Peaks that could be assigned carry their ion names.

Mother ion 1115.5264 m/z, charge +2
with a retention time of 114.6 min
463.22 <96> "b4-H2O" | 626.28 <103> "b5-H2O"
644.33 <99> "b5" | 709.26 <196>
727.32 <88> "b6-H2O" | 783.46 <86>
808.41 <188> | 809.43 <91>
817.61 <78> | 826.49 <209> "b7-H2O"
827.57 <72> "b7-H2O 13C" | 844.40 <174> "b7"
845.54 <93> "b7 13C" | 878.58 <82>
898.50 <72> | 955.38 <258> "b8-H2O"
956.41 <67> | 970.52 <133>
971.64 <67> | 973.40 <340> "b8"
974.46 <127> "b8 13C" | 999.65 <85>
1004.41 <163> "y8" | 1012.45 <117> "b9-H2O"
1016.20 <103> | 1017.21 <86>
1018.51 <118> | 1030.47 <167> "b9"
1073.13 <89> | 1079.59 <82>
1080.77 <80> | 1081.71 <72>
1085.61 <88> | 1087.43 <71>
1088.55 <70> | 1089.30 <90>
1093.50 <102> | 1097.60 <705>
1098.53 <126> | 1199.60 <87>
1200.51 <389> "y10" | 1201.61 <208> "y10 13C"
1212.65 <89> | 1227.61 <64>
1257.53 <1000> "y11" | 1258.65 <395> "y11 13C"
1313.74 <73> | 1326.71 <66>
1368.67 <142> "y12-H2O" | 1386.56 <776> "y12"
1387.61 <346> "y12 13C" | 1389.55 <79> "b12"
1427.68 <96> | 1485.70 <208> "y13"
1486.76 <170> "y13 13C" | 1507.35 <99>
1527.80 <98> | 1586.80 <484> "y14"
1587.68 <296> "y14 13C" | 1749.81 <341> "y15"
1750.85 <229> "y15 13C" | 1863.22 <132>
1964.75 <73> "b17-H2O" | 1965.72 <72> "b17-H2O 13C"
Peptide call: EHTIYTVEGPVYEMADFTK
Conf.: 99%
Could also be: n/a
Modified residues: none; Error: +3.7 ppm; Matched intensity: 66%; Cleavages seen: 8 of 18; Neutral mass: 2229.038 Da

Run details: The sample was obtained from Magallana gigas. Recorded for this sample: material: gill mitochondria; extract: phosphoprotein-enriched mitochondrial proteins. Protease used: trypsin. The method of fragmentation was CID. The fragment scans are low resolution (about ±0.5 m/z).